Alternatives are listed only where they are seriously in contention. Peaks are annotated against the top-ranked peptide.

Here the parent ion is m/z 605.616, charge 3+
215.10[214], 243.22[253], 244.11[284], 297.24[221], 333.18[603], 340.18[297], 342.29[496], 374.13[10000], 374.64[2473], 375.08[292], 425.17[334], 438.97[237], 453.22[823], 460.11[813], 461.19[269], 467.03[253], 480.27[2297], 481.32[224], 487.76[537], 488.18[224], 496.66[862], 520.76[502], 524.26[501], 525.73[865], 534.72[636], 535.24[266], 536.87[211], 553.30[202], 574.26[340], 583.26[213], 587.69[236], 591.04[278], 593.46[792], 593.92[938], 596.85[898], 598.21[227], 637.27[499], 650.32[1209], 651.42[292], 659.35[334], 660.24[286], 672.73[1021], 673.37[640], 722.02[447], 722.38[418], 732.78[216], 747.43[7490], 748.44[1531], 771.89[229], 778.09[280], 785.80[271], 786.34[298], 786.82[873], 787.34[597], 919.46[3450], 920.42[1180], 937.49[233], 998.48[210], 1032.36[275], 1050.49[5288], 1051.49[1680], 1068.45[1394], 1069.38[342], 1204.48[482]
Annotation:
333.18 → y3+ +SAR
480.27 → y4+ +M(ox)
593.46 → y5+ +L
297.24 → y5++
650.32 → y6+ +G
747.43 → y7+ +P
374.13 → y7++
637.27 → y11++
672.73 → y12++ +A
786.82 → y14++ +DL
243.22 → b2+ +EL
937.49 → b8+
1068.45 → b9+ +M
534.72 → b9++
583.26 → b10++ +P
340.18 → b3-H2O+
453.22 → b4-H2O+
524.26 → b5-H2O+
919.46 → b8-H2O+
460.11 → b8-H2O++
1050.49 → b9-H2O+
525.73 → b9-H2O++
215.10 → a2+
481.32 → y4+ M+1
651.42 → y6+ M+1
748.44 → y7+ M+1
920.42 → b8-H2O+ M+1
1051.49 → b9-H2O+ M+1
1069.38 → b9+ M+1
Hits: {"ELDLAEHEMPGLM(ox)SAR": "99%"}
PTMs: oxidation on M13
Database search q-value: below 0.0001
Protein match: Adenosylhomocysteinase (AB1Y20_009374, A0AB34K0J3)
Protein's organism: Prymnesium parvum
Order not shown by the fragments: E1-L2, D3-L4, E6-E8, S14-R16

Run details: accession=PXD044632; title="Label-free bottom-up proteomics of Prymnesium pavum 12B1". The analysed material came from Prymnesium parvum. Conditions of this sample: strain: 12B1; material: lyophilized cell pellet; extract: tryptic peptides (urea/SDS lysate). Cleaved with trypsin. Mass spectrometer: Orbitrap Fusion. Fragmentation method: CID. MS2 resolution: low (0.5 m/z tolerance).